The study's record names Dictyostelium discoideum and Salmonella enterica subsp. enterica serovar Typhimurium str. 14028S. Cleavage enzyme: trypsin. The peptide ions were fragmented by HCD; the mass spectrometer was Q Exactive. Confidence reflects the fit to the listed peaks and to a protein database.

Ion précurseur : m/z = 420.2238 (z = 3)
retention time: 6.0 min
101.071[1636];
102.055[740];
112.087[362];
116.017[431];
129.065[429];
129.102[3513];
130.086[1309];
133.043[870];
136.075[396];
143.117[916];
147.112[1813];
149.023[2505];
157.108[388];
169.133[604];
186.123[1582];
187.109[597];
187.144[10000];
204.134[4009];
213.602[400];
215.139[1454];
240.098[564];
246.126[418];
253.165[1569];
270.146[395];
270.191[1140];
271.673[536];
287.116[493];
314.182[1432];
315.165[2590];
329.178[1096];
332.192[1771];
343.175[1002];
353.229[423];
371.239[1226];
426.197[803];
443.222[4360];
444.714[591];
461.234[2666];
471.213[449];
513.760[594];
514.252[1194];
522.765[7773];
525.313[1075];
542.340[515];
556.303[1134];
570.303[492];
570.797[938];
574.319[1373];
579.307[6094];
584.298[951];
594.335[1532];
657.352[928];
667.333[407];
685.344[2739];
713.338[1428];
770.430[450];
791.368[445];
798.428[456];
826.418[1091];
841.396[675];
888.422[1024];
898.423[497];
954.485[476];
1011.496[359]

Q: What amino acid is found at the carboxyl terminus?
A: That is lysine (K).

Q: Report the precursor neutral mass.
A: From (m/z − 1.00728) × 3 we get 1257.650 Da.

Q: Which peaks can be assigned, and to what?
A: {"Q immonium": 101.071, "E immonium": 102.055, "R-NH3 immonium": 112.087, "y1-H2O+": 129.102, "y1-NH3+": 130.086, "C(cam) immonium": 133.043, "y1+": 147.112, "b3++": 186.123, "y2-NH3+": 187.109, "a2+": 187.144, "y2+": 204.134, "b2+": 215.139, "internal-LR": 270.191, "y3-H2O+": 314.182, "y3-NH3+": 315.165, "y3+": 332.192, "b6++": 343.175, "b3-H2O+": 353.229, "b3+": 371.239, "y4-H2O+": 443.222, "y8++": 444.714, "y4+": 461.234, "internal-RPGC[Carbamidomethyl]": 471.213, "y9-H2O++": 513.760, "y9-NH3++": 514.252, "y9++": 522.765, "b5+": 525.313, "y5-H2O+": 556.303, "y10-H2O++": 570.303, "y10-NH3++": 570.797, "y5+": 574.319, "y10++": 579.307, "a6+": 657.352, "b6-H2O+": 667.333, "b6+": 685.344, "a7+": 770.430, "y7+": 791.368, "b7+": 798.428, "y8+": 888.422}

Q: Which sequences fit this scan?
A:
- TLRPGC[Carbamidomethyl]IEQGK	99%

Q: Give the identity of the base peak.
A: The ion a2+ gives the peak at m/z 187.144; it corresponds to the first 2 residues (TL), charge 1+, minus CO.